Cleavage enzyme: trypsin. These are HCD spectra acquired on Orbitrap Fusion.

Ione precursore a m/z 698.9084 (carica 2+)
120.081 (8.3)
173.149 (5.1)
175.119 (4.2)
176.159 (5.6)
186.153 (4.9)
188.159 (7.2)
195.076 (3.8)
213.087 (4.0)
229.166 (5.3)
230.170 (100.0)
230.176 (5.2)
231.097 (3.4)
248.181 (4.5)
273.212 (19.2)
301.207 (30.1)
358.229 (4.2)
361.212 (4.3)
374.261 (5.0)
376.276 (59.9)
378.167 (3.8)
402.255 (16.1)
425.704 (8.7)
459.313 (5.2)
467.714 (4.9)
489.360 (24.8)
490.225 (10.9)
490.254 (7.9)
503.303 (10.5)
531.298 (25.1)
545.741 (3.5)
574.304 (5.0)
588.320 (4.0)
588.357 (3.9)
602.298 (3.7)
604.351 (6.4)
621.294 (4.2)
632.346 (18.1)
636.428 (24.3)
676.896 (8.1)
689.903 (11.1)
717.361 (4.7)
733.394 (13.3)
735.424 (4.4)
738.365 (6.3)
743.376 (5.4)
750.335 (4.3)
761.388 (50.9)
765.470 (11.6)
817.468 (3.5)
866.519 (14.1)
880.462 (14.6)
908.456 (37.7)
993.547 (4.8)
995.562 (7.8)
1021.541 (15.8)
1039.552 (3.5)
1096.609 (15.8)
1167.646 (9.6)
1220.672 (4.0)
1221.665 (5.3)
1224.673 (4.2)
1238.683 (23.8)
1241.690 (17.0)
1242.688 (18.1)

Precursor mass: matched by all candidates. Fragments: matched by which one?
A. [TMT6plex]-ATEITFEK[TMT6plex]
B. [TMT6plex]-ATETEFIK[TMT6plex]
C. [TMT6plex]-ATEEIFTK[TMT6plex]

The answer is B. Looking at matched b and y ions, we get 8 for A, 14 for B and 8 for C.

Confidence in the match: 99%
Marked peaks: immonium F at 120.081, int. TE-H2O at 213.087, whole tag at 230.170, int. TE at 231.097, a1+ at 273.212, b1+ at 301.207, a2+ at 374.261, y1+ at 376.276, int. TEF at 378.167, b2+ at 402.255, y2+ at 489.360, a3+ at 503.303, b3+ at 531.298, a4+ at 604.351, b4+ at 632.346, y3+ at 636.428, p-H2O++ at 689.903, a5+ at 733.394, b5-H2O+ at 743.376, b5+ at 761.388, y4+ at 765.470, y5+ at 866.519, a6+ at 880.462, b6+ at 908.456, a7+ at 993.547, y6+ at 995.562, b7+ at 1021.541, y7+ at 1096.609